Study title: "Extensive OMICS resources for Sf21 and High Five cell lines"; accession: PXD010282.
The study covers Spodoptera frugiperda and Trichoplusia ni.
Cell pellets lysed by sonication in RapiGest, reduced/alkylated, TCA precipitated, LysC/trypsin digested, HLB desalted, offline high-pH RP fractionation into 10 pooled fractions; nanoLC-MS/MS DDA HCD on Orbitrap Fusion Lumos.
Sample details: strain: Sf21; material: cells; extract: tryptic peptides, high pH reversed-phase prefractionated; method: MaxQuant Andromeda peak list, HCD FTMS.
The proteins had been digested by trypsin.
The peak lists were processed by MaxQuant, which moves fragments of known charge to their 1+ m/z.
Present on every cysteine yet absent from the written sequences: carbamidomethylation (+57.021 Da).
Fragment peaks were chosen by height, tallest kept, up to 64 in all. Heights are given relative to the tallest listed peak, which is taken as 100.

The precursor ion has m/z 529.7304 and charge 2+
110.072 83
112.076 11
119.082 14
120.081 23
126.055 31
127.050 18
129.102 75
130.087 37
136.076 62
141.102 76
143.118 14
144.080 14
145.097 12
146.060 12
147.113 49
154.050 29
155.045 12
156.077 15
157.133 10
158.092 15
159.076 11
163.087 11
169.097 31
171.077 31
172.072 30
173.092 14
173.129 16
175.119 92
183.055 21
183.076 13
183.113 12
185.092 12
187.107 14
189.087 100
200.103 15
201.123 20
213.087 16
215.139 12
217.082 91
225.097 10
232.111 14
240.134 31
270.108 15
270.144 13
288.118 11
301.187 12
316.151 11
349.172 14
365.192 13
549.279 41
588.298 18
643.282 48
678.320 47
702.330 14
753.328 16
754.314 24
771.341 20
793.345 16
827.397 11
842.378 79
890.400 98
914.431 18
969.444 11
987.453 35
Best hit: SEAQDYW[Trp->Kynurenin]R
Estimated probability: 90%
Share of listed intensity explained: 32%
Backbone bonds with an ion: 5 of 7
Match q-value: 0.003
Precursor neutral mass: 1057.446 Da
Residues the ladder does not order: S1-E2, D5-Y6
Ion assignments: Imm-Y 136.076; y1-NH3 158.092; y1 175.119; a2 189.087; b2 217.082; b3-H2O 270.108; b3 288.118; y2 365.192; y4 643.282; y5-H2O 753.328; y5-NH3 754.314; y5 771.341; y6 842.378